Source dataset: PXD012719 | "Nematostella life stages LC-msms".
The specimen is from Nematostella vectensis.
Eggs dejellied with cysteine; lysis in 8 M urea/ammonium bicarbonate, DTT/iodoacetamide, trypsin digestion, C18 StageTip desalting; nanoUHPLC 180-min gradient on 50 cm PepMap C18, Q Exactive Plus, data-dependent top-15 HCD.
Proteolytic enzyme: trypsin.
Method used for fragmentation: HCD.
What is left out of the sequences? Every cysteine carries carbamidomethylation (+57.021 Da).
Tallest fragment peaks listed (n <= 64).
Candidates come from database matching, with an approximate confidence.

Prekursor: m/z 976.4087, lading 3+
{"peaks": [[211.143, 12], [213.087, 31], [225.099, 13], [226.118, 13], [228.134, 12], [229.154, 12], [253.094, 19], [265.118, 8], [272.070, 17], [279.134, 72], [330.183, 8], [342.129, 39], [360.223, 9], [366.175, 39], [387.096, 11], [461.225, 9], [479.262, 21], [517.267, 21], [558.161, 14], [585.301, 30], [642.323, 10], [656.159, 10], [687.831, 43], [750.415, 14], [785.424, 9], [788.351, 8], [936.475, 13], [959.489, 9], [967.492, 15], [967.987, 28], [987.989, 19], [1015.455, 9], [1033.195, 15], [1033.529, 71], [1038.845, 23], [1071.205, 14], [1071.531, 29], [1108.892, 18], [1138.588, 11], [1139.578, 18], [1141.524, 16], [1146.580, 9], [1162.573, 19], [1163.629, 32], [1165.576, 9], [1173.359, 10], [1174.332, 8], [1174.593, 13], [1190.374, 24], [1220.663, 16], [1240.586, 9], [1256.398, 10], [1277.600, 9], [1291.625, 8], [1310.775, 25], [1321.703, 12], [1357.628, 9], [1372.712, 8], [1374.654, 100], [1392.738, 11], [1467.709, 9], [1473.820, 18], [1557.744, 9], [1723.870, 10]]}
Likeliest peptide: CQ[Ammonia-loss]DNGDGSCNVTYVPDEPGEYNINVK
Chance of being right: 30%
Also possible: CQDN[Ammonia-loss]GDGSCNVTYVPDEPGEYNINVK (confidence 5%)
The peaks do not settle the modification site.
Annotation under the best match:
- 1374.654: y(12)
- 1033.529: y(9)
- 687.831: y(12) 2+
- 342.129: int PDE
- 1190.374: b(11)
- 517.267: y(9) 2+
- 1162.573: y(10)
- 272.070: b(2)
- 558.161: b(5)
- 750.415: y(6)
- 936.475: y(8)
- 229.154: y(2)-NH3
- 387.096: b(3)
- 656.159: b(6)-NH3
- 1173.359: b(11)-NH3
- 1277.600: y(11)
- 1357.628: y(12)-NH3
- 360.223: y(3)